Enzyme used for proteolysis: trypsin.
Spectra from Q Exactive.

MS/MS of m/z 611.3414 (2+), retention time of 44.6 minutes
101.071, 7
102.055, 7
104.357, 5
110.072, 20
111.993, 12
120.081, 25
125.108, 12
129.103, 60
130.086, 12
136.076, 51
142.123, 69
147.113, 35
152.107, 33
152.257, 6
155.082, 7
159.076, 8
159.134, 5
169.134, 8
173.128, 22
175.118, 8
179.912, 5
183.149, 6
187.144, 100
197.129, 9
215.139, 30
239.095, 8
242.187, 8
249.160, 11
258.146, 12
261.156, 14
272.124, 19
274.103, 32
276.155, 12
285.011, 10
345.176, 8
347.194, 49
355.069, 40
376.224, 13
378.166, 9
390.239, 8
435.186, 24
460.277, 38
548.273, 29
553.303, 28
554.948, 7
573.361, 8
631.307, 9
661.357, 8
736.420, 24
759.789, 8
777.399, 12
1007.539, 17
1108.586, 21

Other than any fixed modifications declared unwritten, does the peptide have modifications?
Nope.

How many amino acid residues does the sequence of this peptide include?
Peptide length = 11 residues.

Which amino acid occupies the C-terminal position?
Lysine, symbol K.

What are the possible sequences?
LTGDVYLIAEK (prob. 0.99)

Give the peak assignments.
147.11 y(1); 276.16 y(2); 347.19 y(3); 460.28 y(4); 573.36 y(5); 736.42 y(6); 1007.54 y(9); 1108.59 y(10); 215.14 b(2); 129.10 y(1)-18; 130.09 y(1)-17; 258.15 y(2)-18; 197.13 b(2)-18; 631.31 b(6)-18; 187.14 a(2); 159.08 int(TG); 272.12 int(GDV); 274.10 int(TGD); 376.22 int(VYL); 378.17 int(DVY); 390.24 int(YLI); 435.19 int(GDVY); 102.06 E immonium; 136.08 Y immonium

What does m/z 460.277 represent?
What appears at m/z 460.277 is y(4), namely the last 4 residues (IAEK), charge 1+.

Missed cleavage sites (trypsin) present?
The peptide contains none.

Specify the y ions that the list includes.
y1, y2, y3, y4, y5, y6, y9 and y10.

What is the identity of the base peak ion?
The m/z 187.144 peak is a(2), meaning the first 2 residues (LT), charge 1+, minus CO.